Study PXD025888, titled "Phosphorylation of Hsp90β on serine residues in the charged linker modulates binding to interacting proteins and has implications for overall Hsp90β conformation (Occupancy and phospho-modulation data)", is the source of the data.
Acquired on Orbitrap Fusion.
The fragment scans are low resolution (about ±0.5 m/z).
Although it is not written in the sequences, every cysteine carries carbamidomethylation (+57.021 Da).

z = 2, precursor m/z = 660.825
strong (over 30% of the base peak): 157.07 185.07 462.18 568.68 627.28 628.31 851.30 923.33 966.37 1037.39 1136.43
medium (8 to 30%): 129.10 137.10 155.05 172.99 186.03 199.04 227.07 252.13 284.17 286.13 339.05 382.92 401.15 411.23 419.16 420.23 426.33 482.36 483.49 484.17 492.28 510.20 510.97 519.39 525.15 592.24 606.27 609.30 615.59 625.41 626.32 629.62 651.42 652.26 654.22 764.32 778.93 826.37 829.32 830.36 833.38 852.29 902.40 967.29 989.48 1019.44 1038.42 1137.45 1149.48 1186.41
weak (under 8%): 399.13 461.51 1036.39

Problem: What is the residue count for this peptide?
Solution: It has 12 residues.

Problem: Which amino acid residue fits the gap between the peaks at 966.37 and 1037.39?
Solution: Observed 71.02, residue mass 71.04, matched to alanine (A).

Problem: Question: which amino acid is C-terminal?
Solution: Arginine, R.

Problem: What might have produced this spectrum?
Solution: ALVADSHPESER(+10.01), very strong

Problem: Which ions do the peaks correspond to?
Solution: {"a2": 157.07, "y1 or b2": 185.07, "b3": 284.17, "y6++": 382.92, "y3": 401.15, "y7++": 426.33, "y9++": 519.39, "y10++ or b11++": 568.68, "y11++": 625.41, "y5": 627.28, "y5 isotope": 628.31, "y6": 764.32, "y7": 851.30, "y7 isotope": 852.29, "b9-H2O": 902.40, "y8": 966.37, "y8 isotope": 967.29, "b10-H2O": 989.48, "y9": 1037.39, "y9 isotope": 1038.42, "y10": 1136.43, "y10 isotope": 1137.45}

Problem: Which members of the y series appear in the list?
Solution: y3, y5, y6, y7, y8, y9, y10 and y11.